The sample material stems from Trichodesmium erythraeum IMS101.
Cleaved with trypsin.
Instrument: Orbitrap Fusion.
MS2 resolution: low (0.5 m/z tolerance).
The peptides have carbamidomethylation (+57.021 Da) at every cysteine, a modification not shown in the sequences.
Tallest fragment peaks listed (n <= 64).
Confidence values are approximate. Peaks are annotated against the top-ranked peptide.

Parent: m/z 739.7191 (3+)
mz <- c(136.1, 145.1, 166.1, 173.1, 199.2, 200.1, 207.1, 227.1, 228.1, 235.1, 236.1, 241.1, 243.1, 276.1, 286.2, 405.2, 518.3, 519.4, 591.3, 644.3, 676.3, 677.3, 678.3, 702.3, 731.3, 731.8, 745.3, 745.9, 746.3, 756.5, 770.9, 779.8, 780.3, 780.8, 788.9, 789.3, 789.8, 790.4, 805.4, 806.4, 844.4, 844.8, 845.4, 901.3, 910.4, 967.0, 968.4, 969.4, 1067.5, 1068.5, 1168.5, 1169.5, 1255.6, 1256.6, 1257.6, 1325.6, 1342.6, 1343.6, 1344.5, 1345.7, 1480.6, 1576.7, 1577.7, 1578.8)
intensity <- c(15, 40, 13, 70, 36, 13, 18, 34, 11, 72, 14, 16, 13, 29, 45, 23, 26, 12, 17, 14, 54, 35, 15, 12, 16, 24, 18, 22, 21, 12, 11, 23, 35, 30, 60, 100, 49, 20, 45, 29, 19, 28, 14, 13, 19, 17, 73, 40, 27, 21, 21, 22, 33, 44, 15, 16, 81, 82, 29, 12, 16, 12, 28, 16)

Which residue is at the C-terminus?
Arginine, written R.

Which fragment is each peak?
y2 +TR = 276.1, y3 +E = 405.2, y4 +I = 518.3, y6 +SA = 676.3, y7 +E = 805.4, y8 +Y = 968.4, y9 +V = 1067.5, y10 +T = 1168.5, y11 +S = 1255.6, y12 +S = 1342.6, y14 +PH = 1576.7, y14^2 = 789.3, y16^2 +IE = 910.4, y17^2 +I = 967.0, b2 +TA = 173.1, b3 +I = 286.2, y12-NH3 = 1325.6, y14-H2O^2 = 779.8, y15-H2O^2 = 844.4, a2 = 145.1, y13-NH3^2 or y13-H2O^2 = 731.8, immonium Y = 136.1, y4 M+1 = 519.4, y7 M+1 = 806.4, y8 M+1 = 969.4, y9 M+1 = 1068.5, y12 M+1 = 1343.6

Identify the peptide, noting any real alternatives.
1. TAIIIEPHSSTVYESAIETR (very strong)

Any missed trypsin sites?
None were missed.

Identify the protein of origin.
DUF218 domain-containing protein (Tery_4400, Q10WI6), residues 161 to 180.

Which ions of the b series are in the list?
b2 and b3.